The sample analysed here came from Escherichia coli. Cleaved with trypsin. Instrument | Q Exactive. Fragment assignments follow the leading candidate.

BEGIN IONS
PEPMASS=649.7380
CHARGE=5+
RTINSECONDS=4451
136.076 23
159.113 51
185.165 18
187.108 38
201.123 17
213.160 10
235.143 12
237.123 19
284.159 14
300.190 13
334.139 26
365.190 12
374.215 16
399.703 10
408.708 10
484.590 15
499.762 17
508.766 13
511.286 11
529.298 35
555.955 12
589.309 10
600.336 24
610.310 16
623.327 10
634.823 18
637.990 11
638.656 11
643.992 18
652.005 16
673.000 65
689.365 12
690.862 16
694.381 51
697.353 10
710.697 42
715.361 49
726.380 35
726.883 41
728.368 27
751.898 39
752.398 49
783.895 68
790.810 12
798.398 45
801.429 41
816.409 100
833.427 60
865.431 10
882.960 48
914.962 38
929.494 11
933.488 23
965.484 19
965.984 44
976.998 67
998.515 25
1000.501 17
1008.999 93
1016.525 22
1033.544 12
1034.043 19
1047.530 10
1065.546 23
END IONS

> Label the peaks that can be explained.
374.215: y(4)+, 728.368: y(7)+, 865.431: y(8)+, 690.862: y(12)++, 726.380: y(13)++, 484.590: y(13)+++, 783.895: y(14)++, 833.427: y(15)++, 555.955: y(15)+++, 914.962: y(16)++, 610.310: y(16)+++, 965.484: y(17)++, 643.992: y(17)+++, 1008.999: y(18)++, 673.000: y(18)+++, 1065.546: y(19)++, 710.697: y(19)+++, 529.298: b(5)+, 600.336: b(6)+, 715.361: b(7)+, 816.409: b(8)+, 408.708: b(8)++, 929.494: b(9)+, 1016.525: b(10)+, 508.766: b(10)++, 1000.501: b(28)+++, 694.381: y(13)-CH4SO++, 751.898: y(14)-CH4SO++, 801.429: y(15)-CH4SO++, 882.960: y(16)-CH4SO++, 933.488: y(17)-CH4SO++, 976.998: y(18)-CH4SO++, 1033.544: y(19)-CH4SO++, 511.286: b(5)-H2O+, 697.353: b(7)-H2O+, 798.398: b(8)-H2O+, 399.703: b(8)-H2O++, 998.515: b(10)-H2O+, 499.762: b(10)-H2O++, 159.113: int SV-CO, 185.165: int VI-CO, 187.108: int SV, 201.123: int IS, 213.160: int VI, 300.190: int ISV, 136.076: Imm-Y, 726.883: y(13)++ M+1, 752.398: y(14)-CH4SO++ M+1, 1034.043: y(19)-CH4SO++ M+1

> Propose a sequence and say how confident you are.
1. KGETLADTISVISTYVDAIVM(+15.99)RHPQEGAAR, confident